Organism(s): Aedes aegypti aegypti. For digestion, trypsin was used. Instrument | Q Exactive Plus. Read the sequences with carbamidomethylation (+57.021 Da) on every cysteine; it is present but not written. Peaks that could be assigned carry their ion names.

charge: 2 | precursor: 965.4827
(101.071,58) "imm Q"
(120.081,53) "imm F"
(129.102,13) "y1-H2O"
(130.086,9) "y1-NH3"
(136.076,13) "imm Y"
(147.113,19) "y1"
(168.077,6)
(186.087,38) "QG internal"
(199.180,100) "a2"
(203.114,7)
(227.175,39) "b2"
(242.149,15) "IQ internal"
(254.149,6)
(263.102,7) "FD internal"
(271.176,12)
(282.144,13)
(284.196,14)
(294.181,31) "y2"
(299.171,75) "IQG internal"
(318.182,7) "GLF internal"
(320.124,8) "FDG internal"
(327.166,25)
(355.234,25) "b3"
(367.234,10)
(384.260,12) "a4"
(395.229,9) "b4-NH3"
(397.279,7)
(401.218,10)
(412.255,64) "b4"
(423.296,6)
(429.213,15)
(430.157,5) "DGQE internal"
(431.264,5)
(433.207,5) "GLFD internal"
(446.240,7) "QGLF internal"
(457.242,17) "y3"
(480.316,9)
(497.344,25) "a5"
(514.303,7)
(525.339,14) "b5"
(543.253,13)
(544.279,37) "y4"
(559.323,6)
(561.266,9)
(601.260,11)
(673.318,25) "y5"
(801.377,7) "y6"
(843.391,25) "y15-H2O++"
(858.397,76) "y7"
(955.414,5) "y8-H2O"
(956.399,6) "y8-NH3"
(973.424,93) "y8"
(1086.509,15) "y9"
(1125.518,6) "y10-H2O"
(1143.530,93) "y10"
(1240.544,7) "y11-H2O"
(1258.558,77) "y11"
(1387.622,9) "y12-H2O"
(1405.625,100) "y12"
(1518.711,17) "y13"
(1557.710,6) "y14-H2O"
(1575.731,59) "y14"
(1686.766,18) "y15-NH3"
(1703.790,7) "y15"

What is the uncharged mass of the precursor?
Subtract 1.00728 from the m/z and multiply the result by 2: 1928.951 Da.

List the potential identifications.
LIQGLFDGLDGQESYFK
Probability: 0.99

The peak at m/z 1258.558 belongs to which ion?
The ion y11 accounts for m/z 1258.558: the last 11 residues (DGLDGQESYFK), charge 1+.

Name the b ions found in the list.
b2, b3, b4 and b5.